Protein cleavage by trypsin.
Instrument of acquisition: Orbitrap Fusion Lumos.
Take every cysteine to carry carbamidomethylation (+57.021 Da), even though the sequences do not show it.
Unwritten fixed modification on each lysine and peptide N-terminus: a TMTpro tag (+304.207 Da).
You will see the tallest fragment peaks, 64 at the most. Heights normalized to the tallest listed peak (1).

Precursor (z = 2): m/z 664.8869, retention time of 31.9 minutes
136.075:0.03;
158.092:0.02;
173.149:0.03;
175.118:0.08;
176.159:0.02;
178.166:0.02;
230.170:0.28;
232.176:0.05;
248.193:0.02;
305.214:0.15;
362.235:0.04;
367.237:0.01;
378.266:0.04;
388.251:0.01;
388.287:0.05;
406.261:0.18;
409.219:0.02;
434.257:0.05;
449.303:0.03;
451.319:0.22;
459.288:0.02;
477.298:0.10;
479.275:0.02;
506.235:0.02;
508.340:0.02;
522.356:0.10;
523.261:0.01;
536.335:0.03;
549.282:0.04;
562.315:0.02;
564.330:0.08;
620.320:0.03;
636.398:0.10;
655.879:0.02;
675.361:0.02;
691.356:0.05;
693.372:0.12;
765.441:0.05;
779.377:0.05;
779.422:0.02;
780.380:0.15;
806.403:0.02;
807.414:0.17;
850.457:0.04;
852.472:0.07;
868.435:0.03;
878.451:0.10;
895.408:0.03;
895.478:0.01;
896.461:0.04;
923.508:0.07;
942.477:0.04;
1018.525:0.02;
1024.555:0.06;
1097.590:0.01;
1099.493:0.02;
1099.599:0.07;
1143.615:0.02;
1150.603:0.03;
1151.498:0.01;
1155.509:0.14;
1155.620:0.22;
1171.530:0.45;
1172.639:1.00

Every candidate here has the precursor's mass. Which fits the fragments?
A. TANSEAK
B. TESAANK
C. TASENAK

Answer C: TASENAK.

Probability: 99%
Peaks accounted for: 305.214 -> intact tag, 378.266 -> a1, 406.261 -> b1, 449.303 -> a2, 451.319 -> y1, 459.288 -> b2-H2O, 477.298 -> b2, 522.356 -> y2, 536.335 -> a3, 564.330 -> b3, 636.398 -> y3, 655.879 -> precursor-H2O++, 675.361 -> b4-H2O, 693.372 -> b4, 765.441 -> y4, 779.422 -> a5, 807.414 -> b5, 850.457 -> a6, 852.472 -> y5, 878.451 -> b6, 923.508 -> y6
Probable co-eluting peptide: EDAANNYAR [z=2] - 175.118 -> y1, 409.219 -> y3, 523.261 -> y4, 549.282 -> b2, 620.320 -> b3, 691.356 -> b4, 779.377 -> y7